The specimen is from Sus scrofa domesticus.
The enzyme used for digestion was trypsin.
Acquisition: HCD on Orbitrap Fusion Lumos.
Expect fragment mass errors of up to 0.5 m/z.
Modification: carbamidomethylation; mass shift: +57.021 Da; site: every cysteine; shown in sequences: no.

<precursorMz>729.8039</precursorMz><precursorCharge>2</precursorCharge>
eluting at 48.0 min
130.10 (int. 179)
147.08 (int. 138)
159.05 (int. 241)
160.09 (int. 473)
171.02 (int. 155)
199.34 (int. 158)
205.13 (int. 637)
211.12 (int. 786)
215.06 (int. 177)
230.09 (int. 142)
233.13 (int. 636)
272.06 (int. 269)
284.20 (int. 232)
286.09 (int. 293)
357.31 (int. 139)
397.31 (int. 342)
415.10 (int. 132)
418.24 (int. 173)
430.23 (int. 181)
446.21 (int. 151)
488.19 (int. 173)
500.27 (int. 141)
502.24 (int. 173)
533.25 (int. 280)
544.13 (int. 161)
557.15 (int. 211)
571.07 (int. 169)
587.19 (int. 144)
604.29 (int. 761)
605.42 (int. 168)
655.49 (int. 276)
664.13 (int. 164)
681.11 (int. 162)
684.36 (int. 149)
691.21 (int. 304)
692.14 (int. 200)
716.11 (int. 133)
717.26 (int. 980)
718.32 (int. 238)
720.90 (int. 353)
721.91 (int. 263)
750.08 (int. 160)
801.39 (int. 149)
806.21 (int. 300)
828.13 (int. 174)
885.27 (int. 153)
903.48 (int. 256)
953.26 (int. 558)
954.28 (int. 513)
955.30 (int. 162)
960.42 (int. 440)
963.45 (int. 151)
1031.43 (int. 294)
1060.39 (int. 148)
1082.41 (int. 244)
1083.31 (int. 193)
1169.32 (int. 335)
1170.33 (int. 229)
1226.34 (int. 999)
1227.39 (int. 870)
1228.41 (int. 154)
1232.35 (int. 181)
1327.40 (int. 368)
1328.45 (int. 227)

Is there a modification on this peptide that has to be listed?
Affirmative: a heavy SILAC label on K12.

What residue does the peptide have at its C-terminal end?
Lysine [K].

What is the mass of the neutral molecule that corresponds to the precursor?
First m/z − 1.00728, then × 2: 1457.593 Da.

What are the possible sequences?
MTGSEFDFEEMK[Label:13C(6)15N(2)]
ID confidence: firm, 99%

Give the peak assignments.
286.09 y2, 415.10 y3, 544.13 y4, 691.21 y5, 806.21 y6, 953.26 y7, 1082.41 y8, 1169.32 y9, 1226.34 y10, 1327.40 y11, 664.13 y11^2, 233.13 b2, 215.06 b2-H2O, 272.06 b3-H2O, 750.08 b7-H2O, 205.13 a2, 720.90 precursor-H2O^2, 1083.31 y8+i, 1170.33 y9+i, 1227.39 y10+i, 1328.45 y11+i

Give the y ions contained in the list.
y2, y3, y4, y5, y6, y7, y8, y9, y10 and y11.